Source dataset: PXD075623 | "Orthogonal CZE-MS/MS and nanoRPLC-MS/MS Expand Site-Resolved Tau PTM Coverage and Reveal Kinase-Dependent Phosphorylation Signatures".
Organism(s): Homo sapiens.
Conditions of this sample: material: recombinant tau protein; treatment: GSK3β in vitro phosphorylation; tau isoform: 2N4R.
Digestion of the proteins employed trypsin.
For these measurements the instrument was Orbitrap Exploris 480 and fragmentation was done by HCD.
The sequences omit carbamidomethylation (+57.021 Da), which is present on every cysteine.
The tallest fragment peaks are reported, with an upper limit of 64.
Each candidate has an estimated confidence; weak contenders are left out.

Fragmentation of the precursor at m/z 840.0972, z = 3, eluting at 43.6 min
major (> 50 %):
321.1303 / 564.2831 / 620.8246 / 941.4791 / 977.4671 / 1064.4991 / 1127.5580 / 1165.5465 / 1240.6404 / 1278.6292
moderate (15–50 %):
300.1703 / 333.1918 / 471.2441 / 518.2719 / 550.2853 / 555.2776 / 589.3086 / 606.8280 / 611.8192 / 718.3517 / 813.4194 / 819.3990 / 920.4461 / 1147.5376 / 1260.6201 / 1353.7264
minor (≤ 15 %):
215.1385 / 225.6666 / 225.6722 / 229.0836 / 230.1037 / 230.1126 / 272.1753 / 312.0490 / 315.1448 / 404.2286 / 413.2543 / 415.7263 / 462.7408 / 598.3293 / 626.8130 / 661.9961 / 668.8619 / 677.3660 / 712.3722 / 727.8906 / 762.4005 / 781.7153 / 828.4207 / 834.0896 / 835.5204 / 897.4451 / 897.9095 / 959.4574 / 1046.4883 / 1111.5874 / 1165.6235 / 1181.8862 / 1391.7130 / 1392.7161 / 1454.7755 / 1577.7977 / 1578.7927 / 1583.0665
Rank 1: GAEARINTQWLLTSGTTEANAWK (prob. 99%)
Modified residues: none
Elemental formula: C110H172N32O36
Theoretical neutral mass: 2517.2612 Da
Matched intensity: 81%
Bond coverage: 16 of 22
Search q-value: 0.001
Protein's organism: Streptomyces avidinii
Measured neutral mass: 2517.270 Da
Peptide ends: one end was not made by the enzyme
Residues whose order the peaks leave open: G1-I6, W22-K23
Ions assigned: 215.1385 [int. LT], 230.1126 [a3], 272.1753 [int. WL-CO], 300.1703 [int. WL], 315.1448 [int. QW], 333.1918 [y2], 404.2286 [y3], 413.2543 [int. WLL], 471.2441 [b9++], 518.2719 [y4], 555.2776 [b10-H2O++], 564.2831 [b10++], 589.3086 [y5], 598.3293 [b6], 611.8192 [b11-H2O++], 620.8246 [b11++], 677.3660 [b12++], 712.3722 [b7], 718.3517 [y6], 727.8906 [b13++], 762.4005 [b14-H2O++], 813.4194 [b8], 819.3990 [y7], 834.0896 [p-H2O+++], 920.4461 [y8], 941.4791 [b9], 959.4574 [y9-H2O], 977.4671 [y9], 1046.4883 [y10-H2O], 1064.4991 [y10], 1127.5580 [b10], 1147.5376 [y11-H2O], 1165.5465 [y11], 1240.6404 [b11], 1260.6201 [y12-H2O], 1278.6292 [y12], 1353.7264 [b12], 1391.7130 [y13], 1392.7161 [y13 13C], 1454.7755 [b13], 1577.7977 [y14], 1578.7927 [y14 13C]